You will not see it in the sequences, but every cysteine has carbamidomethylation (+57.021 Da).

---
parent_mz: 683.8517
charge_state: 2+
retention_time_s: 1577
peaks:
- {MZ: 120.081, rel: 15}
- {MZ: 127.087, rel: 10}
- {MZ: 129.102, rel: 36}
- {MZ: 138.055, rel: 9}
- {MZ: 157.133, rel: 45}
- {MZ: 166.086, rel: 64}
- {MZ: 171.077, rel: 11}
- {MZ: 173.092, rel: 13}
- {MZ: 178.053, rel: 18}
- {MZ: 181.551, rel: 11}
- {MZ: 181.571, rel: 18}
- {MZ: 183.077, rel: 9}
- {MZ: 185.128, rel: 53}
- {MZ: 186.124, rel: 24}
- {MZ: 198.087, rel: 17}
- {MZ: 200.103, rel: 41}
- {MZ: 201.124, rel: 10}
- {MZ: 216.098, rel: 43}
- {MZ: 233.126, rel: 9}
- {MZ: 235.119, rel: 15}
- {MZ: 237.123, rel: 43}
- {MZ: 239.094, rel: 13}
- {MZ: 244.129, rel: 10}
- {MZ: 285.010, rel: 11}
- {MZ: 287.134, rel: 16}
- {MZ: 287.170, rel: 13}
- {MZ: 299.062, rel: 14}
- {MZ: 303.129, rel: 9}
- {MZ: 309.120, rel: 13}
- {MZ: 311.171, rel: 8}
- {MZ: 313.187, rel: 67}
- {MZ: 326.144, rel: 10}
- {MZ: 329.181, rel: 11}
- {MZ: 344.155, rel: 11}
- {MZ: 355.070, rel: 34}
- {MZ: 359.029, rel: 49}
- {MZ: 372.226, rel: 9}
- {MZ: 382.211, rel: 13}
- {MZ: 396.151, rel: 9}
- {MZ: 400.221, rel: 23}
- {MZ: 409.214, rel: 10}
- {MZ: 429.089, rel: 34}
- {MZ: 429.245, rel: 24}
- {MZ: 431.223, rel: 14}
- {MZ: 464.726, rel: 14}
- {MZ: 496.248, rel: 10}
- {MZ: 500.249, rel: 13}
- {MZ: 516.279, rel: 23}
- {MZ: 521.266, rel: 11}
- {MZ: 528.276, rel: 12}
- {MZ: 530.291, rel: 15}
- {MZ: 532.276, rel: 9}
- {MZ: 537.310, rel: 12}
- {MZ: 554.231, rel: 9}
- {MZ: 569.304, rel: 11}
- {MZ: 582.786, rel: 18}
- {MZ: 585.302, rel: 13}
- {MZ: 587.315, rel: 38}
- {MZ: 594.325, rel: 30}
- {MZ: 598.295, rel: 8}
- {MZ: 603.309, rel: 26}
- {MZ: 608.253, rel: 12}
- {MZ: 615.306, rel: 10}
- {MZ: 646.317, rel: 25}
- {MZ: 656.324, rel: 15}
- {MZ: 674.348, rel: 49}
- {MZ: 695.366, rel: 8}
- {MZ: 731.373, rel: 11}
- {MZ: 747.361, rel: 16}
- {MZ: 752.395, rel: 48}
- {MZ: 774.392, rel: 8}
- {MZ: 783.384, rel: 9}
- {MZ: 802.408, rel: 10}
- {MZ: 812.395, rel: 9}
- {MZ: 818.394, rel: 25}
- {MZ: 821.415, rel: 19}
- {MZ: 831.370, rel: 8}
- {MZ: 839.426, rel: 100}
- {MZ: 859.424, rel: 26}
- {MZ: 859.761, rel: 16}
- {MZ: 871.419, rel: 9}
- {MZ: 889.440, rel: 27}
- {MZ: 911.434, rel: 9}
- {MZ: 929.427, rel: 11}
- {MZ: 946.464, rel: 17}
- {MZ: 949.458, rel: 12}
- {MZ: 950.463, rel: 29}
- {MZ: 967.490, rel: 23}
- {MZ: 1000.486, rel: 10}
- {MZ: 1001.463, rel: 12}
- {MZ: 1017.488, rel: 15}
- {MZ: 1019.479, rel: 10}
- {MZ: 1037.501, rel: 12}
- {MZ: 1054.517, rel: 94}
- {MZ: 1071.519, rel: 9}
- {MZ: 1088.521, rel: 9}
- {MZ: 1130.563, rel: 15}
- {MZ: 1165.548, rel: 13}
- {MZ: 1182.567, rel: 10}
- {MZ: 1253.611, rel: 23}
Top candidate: IAQSQSGTGKTAAF [99%]
Mods: none
Formula: C58H95N17O21
Theoretical neutral mass: 1365.6888 Da
Share of listed intensity explained: 53%
Bonds covered: 12 of 13
Precursor neutral mass: 1365.689 Da
Interpreted peaks: imm(F) (120.08) | a2 (157.13) | y1 (166.09) | int TA (173.09) | b2 (185.13) | int GK (186.12) | int QS-H2O (198.09) | int AQ (200.10) | int QS (216.10) | y2 (237.12) | int TAA (244.13) | int AQS (287.13) | int TGK (287.17) | int SQS (303.13) | b3 (313.19) | int QSQ-H2O (326.14) | int QSQ (344.16) | a4 (372.23) | b4-H2O (382.21) | b4 (400.22) | y4 (409.21) | b11-H2O++ (521.27) | b5 (528.28) | y5 (537.31) | y12-H2O++ (582.79) | a6 (587.32) | y6 (594.33) | b6 (615.31) | y7 (695.37) | y8 (752.40) | b9-H2O (812.40) | y9-H2O (821.42) | y9 (839.43) | y10-NH3 (950.46) | y10 (967.49) | y11-NH3 (1037.50) | y11 (1054.52) | y12-NH3 (1165.55) | y12 (1182.57) | y13 (1253.61)

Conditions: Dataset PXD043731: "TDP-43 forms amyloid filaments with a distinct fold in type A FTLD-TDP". Sample source (organism): Homo sapiens. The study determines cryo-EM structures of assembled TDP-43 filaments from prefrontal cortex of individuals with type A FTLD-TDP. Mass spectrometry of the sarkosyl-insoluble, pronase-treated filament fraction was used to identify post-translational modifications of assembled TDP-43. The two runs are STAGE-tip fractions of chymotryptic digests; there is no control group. Cleaved with chymotrypsin. Spectra were acquired by HCD fragmentation; the instrument was Orbitrap Eclipse.